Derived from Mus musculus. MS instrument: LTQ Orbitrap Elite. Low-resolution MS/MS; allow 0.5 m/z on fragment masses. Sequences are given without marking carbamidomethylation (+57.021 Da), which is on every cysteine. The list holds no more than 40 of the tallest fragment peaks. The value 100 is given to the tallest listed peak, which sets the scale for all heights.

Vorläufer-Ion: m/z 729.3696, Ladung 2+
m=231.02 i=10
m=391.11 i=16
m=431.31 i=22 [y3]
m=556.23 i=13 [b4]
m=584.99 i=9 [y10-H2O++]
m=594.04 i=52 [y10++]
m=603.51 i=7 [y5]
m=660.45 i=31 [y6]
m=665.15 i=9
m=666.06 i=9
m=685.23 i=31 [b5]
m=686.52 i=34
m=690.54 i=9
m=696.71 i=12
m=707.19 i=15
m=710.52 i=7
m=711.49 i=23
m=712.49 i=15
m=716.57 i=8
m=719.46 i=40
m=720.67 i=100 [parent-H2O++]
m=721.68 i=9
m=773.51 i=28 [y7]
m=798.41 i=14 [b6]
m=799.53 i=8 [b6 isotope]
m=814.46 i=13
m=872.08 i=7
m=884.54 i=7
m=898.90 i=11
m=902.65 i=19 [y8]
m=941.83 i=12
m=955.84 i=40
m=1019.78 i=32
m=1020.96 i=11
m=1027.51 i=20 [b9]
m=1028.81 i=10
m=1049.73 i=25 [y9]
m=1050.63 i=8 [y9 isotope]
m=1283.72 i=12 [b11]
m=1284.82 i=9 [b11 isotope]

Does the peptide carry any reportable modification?
Affirmative: ammonia loss on the N-terminus.

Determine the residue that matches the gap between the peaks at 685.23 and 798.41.
The gap comes to 113.18. The residue that fits is leucine or isoleucine (L/I), residue mass 113.08.

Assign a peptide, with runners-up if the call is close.
  (-17.03)-CKHFELGGDKKR - high, 99%

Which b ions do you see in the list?
b4, b5, b6, b9 and b11.

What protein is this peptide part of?
Large ribosomal subunit protein eL42 (Rpl36a, P83882), residues 88 to 99.

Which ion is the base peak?
The peak at m/z 720.67 comes from parent-H2O++, that is, the whole peptide after loss of water.